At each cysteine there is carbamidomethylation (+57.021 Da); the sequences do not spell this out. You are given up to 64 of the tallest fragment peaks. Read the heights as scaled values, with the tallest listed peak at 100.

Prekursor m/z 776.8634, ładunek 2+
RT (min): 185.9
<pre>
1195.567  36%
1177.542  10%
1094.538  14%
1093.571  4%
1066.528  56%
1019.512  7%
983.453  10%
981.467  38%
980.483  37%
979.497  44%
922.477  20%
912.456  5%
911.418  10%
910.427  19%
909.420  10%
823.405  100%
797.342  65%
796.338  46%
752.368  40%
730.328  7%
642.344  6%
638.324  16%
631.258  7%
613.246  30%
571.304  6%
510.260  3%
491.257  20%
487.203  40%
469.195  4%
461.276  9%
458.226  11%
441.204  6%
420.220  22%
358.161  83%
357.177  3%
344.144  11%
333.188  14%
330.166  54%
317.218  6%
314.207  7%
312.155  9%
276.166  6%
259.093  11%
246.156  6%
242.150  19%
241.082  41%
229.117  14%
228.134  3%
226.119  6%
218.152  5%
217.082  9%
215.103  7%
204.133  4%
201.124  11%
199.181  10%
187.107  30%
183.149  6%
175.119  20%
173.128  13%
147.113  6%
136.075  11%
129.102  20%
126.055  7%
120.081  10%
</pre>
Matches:
1) [Acetyl]-TDVESGVANFASSAR - 99%
Chemical formula: C64H101N19O26; Calculated mass: 1551.7165 Da; Explained intensity: 63%; Source protein: cAMP-dependent protein kinase inhibitor beta (PKIB, Q9C010); Position in protein: 9-23; Protein's organism: Homo sapiens; Observed mass: 1551.712 Da; Order taken from the database: T1-D2
Labelled peaks:
* 120.08 = F immonium
* 175.12 = y1
* 187.11 = internal DV-28
* 201.12 = internal VE-28
* 215.10 = internal DV
* 217.08 = internal ES
* 228.13 = internal GVA
* 229.12 = internal VE
* 241.08 = b2-18
* 246.16 = y2
* 259.09 = b2
* 330.17 = a3
* 333.19 = y3
* 344.14 = internal DVE
* 358.16 = b3
* 420.22 = y4
* 469.20 = b4-18
* 487.20 = b4
* 491.26 = y5
* 613.25 = b6-18
* 631.26 = b6
* 638.32 = y6
* 730.33 = b7
* 752.37 = y7
* 823.41 = y8
* 922.48 = y9
* 979.50 = y10
* 1066.53 = y11
* 1195.57 = y12

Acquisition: The biological source of the sample is Homo sapiens. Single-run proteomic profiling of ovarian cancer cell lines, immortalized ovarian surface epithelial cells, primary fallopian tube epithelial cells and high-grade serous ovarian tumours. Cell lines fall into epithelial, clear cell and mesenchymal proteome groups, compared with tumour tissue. Conditions of this sample: material: cell line; strain: PEO1. The data were collected using HCD fragmentation.